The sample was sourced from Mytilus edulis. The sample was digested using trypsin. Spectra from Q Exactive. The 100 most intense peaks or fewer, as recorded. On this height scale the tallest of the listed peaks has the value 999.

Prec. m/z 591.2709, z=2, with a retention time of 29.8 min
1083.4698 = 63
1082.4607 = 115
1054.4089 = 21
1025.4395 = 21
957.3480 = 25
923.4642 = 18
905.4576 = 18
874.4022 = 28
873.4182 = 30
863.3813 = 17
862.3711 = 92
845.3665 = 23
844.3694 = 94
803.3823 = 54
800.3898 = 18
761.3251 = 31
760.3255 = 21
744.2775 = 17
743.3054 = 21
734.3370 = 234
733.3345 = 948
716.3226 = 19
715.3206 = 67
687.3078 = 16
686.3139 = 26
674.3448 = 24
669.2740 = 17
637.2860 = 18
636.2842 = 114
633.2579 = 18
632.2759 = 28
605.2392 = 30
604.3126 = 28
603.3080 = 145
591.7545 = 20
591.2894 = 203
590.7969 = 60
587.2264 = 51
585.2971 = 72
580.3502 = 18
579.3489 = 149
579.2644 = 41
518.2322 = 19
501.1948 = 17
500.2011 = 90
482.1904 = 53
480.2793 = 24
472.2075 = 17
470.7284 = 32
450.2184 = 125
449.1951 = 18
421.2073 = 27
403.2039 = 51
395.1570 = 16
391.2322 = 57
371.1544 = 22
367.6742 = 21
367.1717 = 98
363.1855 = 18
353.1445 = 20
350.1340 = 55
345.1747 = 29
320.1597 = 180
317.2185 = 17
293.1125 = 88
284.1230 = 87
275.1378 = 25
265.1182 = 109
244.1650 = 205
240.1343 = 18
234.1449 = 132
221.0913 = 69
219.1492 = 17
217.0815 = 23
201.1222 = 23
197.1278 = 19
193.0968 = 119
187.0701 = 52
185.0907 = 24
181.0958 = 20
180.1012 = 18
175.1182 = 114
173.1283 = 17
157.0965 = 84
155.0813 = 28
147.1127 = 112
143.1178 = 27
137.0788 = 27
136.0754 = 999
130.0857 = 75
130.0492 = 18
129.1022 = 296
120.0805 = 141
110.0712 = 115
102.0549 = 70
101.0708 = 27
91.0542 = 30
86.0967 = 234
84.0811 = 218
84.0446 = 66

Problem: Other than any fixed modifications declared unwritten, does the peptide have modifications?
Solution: No.

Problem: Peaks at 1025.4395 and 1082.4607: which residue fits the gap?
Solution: Between the peaks lies a gap of 57.0212, matching glycine (G), for which the residue mass is 57.0215.

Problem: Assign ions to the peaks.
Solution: 147.11 [y1+]; 234.14 [y2+]; 363.19 [y3+]; 450.22 [y4+]; 579.26 [y5+]; 636.28 [y6+]; 733.33 [y7+]; 367.17 [y7++]; 862.37 [y8+]; 1025.44 [y9+]; 1082.46 [y10+]; 157.10 [b2+]; 320.16 [b3+]; 130.09 [y1-NH3+]; 345.17 [y3-H2O+]; 715.32 [y7-H2O+]; 844.37 [y8-H2O+]; 129.10 [a2+]; 155.08 [internal PG]; 187.07 [internal GE]; 193.10 [internal GY-CO]; 217.08 [internal ES]; 221.09 [internal GY]; 265.12 [internal YE-CO]; 284.12 [internal EPG]; 293.11 [internal YE]; 350.13 [internal GYE]; 371.15 [internal PGES]; 500.20 [internal PGESE]; 587.23 [internal PGESES]; 84.04 [immonium E-H2O]; 84.08 [immonium K-NH3]; 102.05 [immonium E]; 136.08 [immonium Y]; 137.08 [immonium Y isotope]; 367.67 [y7++ isotope]; 637.29 [y6+ isotope]; 716.32 [y7-H2O+ isotope]; 734.34 [y7+ isotope]; 845.37 [y8-H2O+ isotope]; 863.38 [y8+ isotope]; 1083.47 [y10+ isotope]

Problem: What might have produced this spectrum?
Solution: {"VGYEPGESESK": "99%"}

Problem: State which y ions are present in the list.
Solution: y1, y2, y3, y4, y5, y6, y7, y8, y9 and y10.

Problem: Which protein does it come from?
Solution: Uncharacterized protein YMR196W (MEDL_23213, A0A8S3RWA2), residues 970 to 980 (shared; other genes: 1).

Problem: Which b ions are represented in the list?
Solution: b2 and b3.

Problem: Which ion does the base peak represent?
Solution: m/z 136.0754 is immonium Y: the immonium ion of tyrosine.